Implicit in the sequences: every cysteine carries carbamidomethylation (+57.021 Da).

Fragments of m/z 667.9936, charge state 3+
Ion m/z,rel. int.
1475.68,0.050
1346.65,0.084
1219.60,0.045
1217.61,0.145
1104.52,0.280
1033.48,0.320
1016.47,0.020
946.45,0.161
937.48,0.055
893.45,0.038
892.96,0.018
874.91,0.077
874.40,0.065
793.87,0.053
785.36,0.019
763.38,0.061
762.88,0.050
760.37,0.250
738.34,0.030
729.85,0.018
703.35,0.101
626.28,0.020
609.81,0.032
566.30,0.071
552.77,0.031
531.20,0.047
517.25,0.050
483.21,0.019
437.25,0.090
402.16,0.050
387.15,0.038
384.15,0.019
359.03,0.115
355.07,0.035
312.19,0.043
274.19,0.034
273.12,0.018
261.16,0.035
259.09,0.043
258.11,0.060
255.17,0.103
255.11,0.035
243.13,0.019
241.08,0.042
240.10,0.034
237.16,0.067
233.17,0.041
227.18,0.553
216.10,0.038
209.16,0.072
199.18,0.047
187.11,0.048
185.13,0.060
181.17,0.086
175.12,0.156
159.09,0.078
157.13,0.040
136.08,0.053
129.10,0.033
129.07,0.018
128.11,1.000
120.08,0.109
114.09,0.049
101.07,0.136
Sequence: (+42.01)-LVGSQEELASWGHEYVR (0.85) / other (0.15)
Monoisotopic mass: 2000.9592 Da; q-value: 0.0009; Source protein: 26S proteasome non-ATPase regulatory subunit 2 (PSMD2, Q13200); Residues: 144-160; Neutral mass: 2000.959 Da
Ions assigned: 101.07 imm Q; 128.11 a1; 136.08 imm Y; 157.13 int(LA-CO); 159.09 imm W; 175.12 y1; 185.13 int(LA); 216.10 int(SQ); 227.18 a2; 237.16 b2-H2O; 240.10 int(QE-H2O); 241.08 int(EE-H2O); 243.13 int(EL); 255.11 int(GSQ-H2O); 255.17 b2; 258.11 int(QE); 259.09 int(EE); 273.12 int(GSQ); 274.19 y2; 312.19 b3; 387.15 int(QEE); 402.16 int(GSQE); 437.25 y3; 517.25 y8++; 552.77 y9++; 566.30 y4; 703.35 y5; 729.85 y12-NH3++; 738.34 y12++; 760.37 y6; 785.36 b7; 793.87 y13-NH3++; 874.40 y15++; 874.91 y15++ isotope; 946.45 y7; 1016.47 y8-NH3; 1033.48 y8; 1104.52 y9; 1217.61 y10; 1346.65 y11; 1475.68 y12

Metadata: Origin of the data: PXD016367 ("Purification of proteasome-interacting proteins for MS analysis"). Taxonomy: Homo sapiens. Sample details: strain: HCT116; material: cells; genotype: PSMD6-EGFP-3xFLAG knock-in (homozygous); treatment: formaldehyde cross-linking 0.2%; extract: anti-FLAG pull-down, FLAG peptide elution. Proteins were digested with trypsin. MS instrument: Q Exactive | fragmentation: HCD.